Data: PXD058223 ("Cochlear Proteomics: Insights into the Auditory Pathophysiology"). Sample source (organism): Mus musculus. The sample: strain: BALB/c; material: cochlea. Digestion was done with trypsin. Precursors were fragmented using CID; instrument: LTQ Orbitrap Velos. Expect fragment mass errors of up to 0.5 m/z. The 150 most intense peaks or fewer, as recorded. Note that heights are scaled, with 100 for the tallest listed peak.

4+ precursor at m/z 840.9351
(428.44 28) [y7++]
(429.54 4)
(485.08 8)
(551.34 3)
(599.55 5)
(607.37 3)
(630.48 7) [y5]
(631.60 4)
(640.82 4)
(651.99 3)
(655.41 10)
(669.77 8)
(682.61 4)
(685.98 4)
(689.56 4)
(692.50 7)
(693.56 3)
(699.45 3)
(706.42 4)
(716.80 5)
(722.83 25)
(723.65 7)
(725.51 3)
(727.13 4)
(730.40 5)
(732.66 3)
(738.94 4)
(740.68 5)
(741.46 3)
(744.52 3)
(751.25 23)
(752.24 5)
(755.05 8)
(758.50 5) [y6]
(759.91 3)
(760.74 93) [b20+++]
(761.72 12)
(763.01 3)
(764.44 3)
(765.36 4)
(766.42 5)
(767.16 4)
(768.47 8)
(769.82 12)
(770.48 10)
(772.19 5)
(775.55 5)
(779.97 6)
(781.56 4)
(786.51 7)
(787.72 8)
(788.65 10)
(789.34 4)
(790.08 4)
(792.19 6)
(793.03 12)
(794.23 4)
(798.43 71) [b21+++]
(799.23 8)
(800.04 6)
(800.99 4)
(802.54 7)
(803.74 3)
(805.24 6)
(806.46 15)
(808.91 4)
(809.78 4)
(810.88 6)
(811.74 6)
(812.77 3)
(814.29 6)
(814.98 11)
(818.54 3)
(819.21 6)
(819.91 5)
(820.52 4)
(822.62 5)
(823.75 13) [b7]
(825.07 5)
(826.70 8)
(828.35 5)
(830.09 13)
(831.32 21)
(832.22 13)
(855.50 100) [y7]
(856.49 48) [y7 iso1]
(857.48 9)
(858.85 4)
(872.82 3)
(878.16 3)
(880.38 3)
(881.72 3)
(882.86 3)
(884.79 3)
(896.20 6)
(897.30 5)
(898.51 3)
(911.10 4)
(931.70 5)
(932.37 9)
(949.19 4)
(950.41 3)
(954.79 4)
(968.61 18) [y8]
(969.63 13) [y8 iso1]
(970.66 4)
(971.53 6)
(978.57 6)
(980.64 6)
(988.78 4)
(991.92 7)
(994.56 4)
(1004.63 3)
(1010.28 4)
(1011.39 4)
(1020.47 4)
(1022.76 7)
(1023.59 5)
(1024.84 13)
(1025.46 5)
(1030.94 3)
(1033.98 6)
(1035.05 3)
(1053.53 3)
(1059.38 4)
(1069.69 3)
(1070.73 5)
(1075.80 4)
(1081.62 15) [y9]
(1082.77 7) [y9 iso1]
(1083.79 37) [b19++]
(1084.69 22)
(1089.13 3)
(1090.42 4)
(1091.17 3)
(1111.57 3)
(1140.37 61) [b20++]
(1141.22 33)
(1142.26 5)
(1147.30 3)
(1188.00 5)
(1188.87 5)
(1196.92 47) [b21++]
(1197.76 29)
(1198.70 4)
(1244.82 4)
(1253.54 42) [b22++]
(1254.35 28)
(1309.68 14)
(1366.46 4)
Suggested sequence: VIC(+57.02)ILSHPIKN(+0.98)TNDANSC(+57.02)QIIIPQNQVNR (toss-up); or VIC(+57.02)ILSHPIKNTNDAN(+0.98)SC(+57.02)QIIIPQNQVNR (long shot); or VIC(+57.02)ILSHPIKNTN(+0.98)DANSC(+57.02)QIIIPQNQVNR (long shot); or VIC(+57.02)ILSHPIKNTNDANSC(+57.02)Q(+0.98)IIIPQNQVNR (long shot)
Source protein: Rab GDP dissociation inhibitor beta (Gdi2, Q61598); Species: Mus musculus; Observed mass: 3359.711 Da